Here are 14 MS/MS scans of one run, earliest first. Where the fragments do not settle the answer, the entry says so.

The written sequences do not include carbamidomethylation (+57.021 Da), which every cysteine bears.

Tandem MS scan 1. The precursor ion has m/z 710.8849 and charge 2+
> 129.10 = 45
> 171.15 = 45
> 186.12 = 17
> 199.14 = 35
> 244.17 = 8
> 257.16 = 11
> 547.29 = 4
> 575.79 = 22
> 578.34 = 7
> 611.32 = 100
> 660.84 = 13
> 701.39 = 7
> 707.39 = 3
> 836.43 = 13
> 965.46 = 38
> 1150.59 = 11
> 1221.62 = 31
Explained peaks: 578.34 y5; 707.39 y6; 836.43 y7; 965.46 y8; 547.29 y9^2; 1150.59 y10; 575.79 y10^2; 1221.62 y11; 611.32 y11^2; 660.84 y12^2; 199.14 b2; 171.15 a2; 701.39 parent-H2O^2; 186.12 internal GK; 257.16 internal AGK
Interpretation: VVAGKEEEGAKFR via the M+1 peak
P(correct): 99%
Elemental formula: C62H102N18O20 | Calculated mass: 1418.7518 Da | Stretches of unproven order: G9-R13

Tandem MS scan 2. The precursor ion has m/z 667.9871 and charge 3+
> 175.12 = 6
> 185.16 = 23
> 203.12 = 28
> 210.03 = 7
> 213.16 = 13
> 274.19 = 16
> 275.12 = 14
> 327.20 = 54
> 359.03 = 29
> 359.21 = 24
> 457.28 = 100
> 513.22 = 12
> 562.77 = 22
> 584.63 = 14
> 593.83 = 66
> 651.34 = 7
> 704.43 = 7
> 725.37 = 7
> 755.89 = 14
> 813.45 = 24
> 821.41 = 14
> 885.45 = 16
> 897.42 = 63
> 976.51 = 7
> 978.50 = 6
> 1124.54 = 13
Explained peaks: 457.28 y4; 813.45 y7; 976.51 y8; 275.12 b2; 513.22 b8^2
Interpretation: HHKYNDTEYNLEPNVK via the M+1 peak
P(correct): 90%
Elemental formula: C88H129N25O29 | Calculated mass: 1999.9388 Da | Stretches of unproven order: K3-E8, N10-E12, P13-K16

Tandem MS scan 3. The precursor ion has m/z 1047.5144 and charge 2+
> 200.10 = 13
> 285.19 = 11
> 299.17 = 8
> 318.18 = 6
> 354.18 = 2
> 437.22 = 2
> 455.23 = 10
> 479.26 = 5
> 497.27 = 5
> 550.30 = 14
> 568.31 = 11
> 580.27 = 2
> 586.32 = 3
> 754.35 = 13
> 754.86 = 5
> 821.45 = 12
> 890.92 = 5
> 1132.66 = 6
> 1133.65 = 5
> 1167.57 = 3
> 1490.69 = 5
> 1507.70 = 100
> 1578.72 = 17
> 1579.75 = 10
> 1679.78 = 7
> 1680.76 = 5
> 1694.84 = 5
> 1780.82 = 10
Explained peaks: 318.18 y3; 580.27 y5; 821.45 y7; 1167.57 y11; 1507.70 y14; 754.35 y14^2; 1578.72 y15; 1679.78 y16; 1780.82 y17; 890.92 y17^2; 200.10 b3; 586.32 b7; 1490.69 y14-NH3; 497.27 b6-H2O; 568.31 b7-H2O
Interpretation: AGAITTAPNESSGDLKFDGNK via the M+1 peak
P(correct): 90%
Elemental formula: C88H141N25O34 | Calculated mass: 2092.0073 Da | Stretches of unproven order: A1-A3, P8-E10, S11-D14, L15-K16, F17-D18, G19-K21

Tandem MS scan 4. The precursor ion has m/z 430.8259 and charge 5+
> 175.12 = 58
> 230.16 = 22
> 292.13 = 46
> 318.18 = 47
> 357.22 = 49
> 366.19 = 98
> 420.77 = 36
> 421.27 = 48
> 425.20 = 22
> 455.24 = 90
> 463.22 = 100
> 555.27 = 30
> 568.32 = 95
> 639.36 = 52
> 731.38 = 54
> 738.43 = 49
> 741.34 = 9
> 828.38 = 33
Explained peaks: 175.12 y1; 555.27 y4; 741.34 y5; 828.38 y6; 463.22 y7^2; 357.22 b3; 568.32 b5; 639.36 b6; 738.43 b7
Interpretation: RLSPNAVVAISDPSWENHR via the M+2 peak
P(correct): 50%
Lower-ranked matches: RISPNAVVAISDPSWENHR via the M+2 peak (confidence 50%)
I/L variants: identical fragment masses.

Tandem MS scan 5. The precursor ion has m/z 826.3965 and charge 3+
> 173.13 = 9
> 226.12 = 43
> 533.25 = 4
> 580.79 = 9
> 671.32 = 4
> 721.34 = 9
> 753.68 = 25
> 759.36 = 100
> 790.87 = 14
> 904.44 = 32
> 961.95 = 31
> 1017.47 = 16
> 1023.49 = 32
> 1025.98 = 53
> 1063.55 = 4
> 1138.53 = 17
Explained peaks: 790.87 y14^2; 904.44 y17^2; 961.95 y18^2; 1025.98 y19^2; 1138.53 y21^2; 759.36 y21^3; 1017.47 y19-NH3^2; 173.13 a2; 226.12 internal PQ
Interpretation: SLPQQDGAVMLGFADDATREQAR via the M+1 peak
P(correct): 30%
Lower-ranked matches: SLPQQDGGIMLGFADDATREQAR via the M+1 peak (confidence 30%); other (confidence 40%)
The evidence is split between these peptides.

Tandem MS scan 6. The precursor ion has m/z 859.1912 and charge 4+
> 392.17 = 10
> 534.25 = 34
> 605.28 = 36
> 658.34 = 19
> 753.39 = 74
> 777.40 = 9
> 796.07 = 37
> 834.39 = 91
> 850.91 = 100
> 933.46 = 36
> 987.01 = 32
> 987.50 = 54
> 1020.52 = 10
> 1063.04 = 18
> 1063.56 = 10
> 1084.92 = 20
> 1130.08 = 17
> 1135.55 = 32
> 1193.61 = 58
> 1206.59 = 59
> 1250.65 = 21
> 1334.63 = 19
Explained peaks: 392.17 y3; 534.25 y5; 605.28 y6; 834.39 y8; 933.46 y9; 1063.56 y30^3; 987.01 b17^2; 658.34 b17^3; 753.39 b20^3; 1193.61 b22^2; 796.07 b22^3; 1063.04 b19-H2O^2; 987.50 b17^2 iso1
Interpretation: RSNLQVDHPRLELIEGDVADAGLVTQAAAGCR via the M+2 peak
P(correct): 65%
Lower-ranked matches: RSN(+0.98)LQVDHPRLELIEGDVADAGLVTQAAAGCR via the M+1 peak (confidence 20%); other (confidence 15%)
Deamidation and a 13C precursor both add about 1 Da.

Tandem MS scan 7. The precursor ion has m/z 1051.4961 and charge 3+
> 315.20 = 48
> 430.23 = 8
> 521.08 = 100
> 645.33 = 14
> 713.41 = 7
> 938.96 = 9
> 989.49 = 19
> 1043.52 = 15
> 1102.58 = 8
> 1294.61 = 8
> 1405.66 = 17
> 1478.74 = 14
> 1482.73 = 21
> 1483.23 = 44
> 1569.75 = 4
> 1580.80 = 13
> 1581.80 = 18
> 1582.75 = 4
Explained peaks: 315.20 y3; 430.23 y4; 713.41 y7; 989.49 y9; 1102.58 y10; 1405.66 y13; 1294.61 b13
Interpretation: VKQGSGNFGYNAATGEYGDMIEM(+15.99)GILDPAK via the M+3 peak
P(correct): 60%
Lower-ranked matches: other (confidence 40%)

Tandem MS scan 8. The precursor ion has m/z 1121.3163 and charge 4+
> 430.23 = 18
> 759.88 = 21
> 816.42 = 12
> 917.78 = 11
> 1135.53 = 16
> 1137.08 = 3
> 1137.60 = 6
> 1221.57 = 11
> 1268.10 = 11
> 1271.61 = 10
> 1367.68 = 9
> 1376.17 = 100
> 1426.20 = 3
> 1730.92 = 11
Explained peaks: 430.23 y4; 1135.53 y18^2; 1221.57 y20^2; 1376.17 y23^2; 917.78 y23^3; 759.88 b13^2; 816.42 b14^2; 1730.92 b15; 1367.68 y23-NH3^2
Interpretation: FINTMTQKPTVEQLVPLVATPDQDLKHHWDYLYEPDAK via the M+1 peak
P(correct): 60%
Lower-ranked matches: other (confidence 40%)

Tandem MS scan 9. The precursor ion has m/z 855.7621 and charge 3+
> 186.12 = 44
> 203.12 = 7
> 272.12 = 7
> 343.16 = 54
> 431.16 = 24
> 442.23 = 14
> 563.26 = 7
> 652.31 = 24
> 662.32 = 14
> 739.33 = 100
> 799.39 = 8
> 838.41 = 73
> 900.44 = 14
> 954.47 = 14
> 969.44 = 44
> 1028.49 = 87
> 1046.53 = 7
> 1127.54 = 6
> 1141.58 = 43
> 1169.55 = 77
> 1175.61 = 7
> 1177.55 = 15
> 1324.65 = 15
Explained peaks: 563.26 y5; 662.32 y6; 799.39 y7; 900.44 y8; 1028.49 y10; 1141.58 y11; 272.12 b3; 343.16 b4; 442.23 b5; 1046.53 b10; 1177.55 b11; 186.12 y2-H2O
Interpretation: VDGAVVDKDFMFVLGATHVCQAGK via the M+1 peak
P(correct): 90%
Elemental formula: C113H178N30O34S2 | Calculated mass: 2563.2563 Da | Stretches of unproven order: V1-G3, V6-F10, F12-V13, G15-A16, C20-K24

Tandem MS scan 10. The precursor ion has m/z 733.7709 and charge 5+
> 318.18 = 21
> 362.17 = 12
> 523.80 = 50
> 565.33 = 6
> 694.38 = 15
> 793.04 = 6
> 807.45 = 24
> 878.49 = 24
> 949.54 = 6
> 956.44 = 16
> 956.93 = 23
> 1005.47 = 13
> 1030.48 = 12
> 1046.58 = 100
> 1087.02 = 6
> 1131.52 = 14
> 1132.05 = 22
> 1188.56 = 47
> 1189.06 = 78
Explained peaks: 565.33 y5; 694.38 y6; 807.45 y7; 878.49 y8; 949.54 y9; 1046.58 y10; 523.80 y10^2; 318.18 b3; 1131.52 b19^2; 1188.56 b20^2; 1087.02 b18-H2O^2; 1189.06 b20^2 iso1
Interpretation: GFLFPEHTYFHRVEPFEGANIEPAALEFTGIK via the M+1 peak
P(correct): 85%
Lower-ranked matches: other (confidence 15%)
Elemental formula: C174H247N41O47 | Calculated mass: 3662.8198 Da | Stretches of unproven order: G1-L3, F4-A19, I21-E22, F28-K32

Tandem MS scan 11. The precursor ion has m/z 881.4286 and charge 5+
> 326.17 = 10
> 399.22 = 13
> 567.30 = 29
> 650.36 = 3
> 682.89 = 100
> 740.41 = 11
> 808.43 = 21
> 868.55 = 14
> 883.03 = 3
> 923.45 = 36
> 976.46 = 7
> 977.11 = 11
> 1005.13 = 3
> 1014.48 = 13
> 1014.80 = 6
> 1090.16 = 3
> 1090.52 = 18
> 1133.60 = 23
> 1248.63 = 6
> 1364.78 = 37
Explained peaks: 650.36 y5; 808.43 y7; 923.45 y8; 1133.60 y10; 567.30 y10^2; 1248.63 y11; 976.46 b27^3; 1090.16 b30^3; 326.17 internal IDP
Interpretation: AYPNHSIQGEETGLHAGSGEEGKDYLWIIDPLDGTTNFLR via the M+2 peak
P(correct): 55%
Lower-ranked matches: other (confidence 45%)

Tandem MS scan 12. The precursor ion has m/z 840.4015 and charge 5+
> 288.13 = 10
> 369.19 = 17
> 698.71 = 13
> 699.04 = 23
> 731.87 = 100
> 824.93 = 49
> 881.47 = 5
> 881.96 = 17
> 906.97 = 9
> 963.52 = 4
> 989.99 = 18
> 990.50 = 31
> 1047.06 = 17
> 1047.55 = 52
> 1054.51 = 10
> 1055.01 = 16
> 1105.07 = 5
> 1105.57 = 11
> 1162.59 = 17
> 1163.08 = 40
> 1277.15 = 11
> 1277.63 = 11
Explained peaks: 731.87 y12^2; 824.93 y14^2; 881.47 y15^2; 989.99 y17^2; 1054.51 y18^2; 881.96 y15^2 iso1; 1055.01 y18^2 iso1
Interpretation: VFINPSVEELTHDMGQYQEGCLSVPGFYENVDRPLR via the M+2 peak
P(correct): 40%
Lower-ranked matches: VFIN(+0.98)PSVEELTHDMGQYQEGCLSVPGFYENVDRPLR via the M+1 peak (confidence 10%); other (confidence 50%)
Deamidation and a 13C precursor both add about 1 Da.

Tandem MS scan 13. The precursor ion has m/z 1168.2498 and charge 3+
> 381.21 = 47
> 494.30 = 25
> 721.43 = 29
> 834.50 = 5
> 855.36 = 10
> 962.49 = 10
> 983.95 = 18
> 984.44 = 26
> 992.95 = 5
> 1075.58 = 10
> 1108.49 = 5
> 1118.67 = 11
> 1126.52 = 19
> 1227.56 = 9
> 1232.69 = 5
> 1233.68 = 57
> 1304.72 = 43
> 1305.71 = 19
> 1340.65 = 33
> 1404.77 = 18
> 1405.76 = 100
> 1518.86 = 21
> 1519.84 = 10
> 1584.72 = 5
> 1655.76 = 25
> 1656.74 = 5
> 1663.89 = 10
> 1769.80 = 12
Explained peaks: 381.21 y3; 494.30 y4; 721.43 y6; 834.50 y7; 1118.67 y10; 1233.68 y11; 1304.72 y12; 1405.76 y13; 1518.86 y14; 855.36 b8; 1126.52 b11; 1227.56 b12; 1340.65 b13; 1584.72 b15; 1655.76 b16; 1769.80 b17; 992.95 b19^2; 1108.49 b11-H2O; 983.95 b19-H2O^2; 984.44 b19-NH3^2
Interpretation: DSVHGPFDGTITIDEANNTITAN(+0.98)GNLIQVIYAK
P(correct): 90%
Lower-ranked matches: DSVHGPFDGTITIDEANNTITANGN(+0.98)LIQVIYAK (confidence 5%)
The doubt is over which residue is modified.
Elemental formula: C153H240N40O54 | Calculated mass: 3501.7264 Da | Stretches of unproven order: D1-D8, G9-I11, D14-E15, N18-T19, G24-L26, Q28-V29, Y31-K33

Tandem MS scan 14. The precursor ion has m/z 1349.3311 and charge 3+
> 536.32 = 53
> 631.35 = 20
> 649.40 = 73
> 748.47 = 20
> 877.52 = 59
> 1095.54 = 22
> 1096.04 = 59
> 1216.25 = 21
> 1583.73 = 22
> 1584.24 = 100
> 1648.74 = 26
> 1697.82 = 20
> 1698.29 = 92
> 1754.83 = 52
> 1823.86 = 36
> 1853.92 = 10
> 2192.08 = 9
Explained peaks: 631.35 y5; 1095.54 y18^2; 1583.73 y28^2; 1697.82 y30^2; 536.32 b5; 649.40 b6; 748.47 b7; 877.52 b8; 1754.83 b17; 1853.92 b18; 1698.29 b31-NH3^2; 1096.04 y18^2 iso1; 1584.24 y28^2 iso1
Interpretation: VSLVHIVEPMAMAFGGDVPMDLSQLQQQQFDQAKER via the M+3 peak
P(correct): 25%
Lower-ranked matches: VSLVHIVEPMAMAFGGDVPMDLSQLQQ(+0.98)QQFDQAKER via the M+2 peak (confidence 5%); VSLVHIVEPMAMAFGGDVPMDLSQLQ(+0.98)QQQFDQAKER via the M+2 peak (confidence 5%); VSLVHIVEPMAMAFGGDVPMDLSQLQQQ(+0.98)QFDQAKER via the M+2 peak (confidence 5%); other (confidence 60%)
Deamidation and a 13C precursor both add about 1 Da.

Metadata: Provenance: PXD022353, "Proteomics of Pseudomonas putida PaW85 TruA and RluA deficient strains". The sample originates from Pseudomonas putida KT2440. The enzyme used for digestion was trypsin. Instrument: LTQ Orbitrap XL.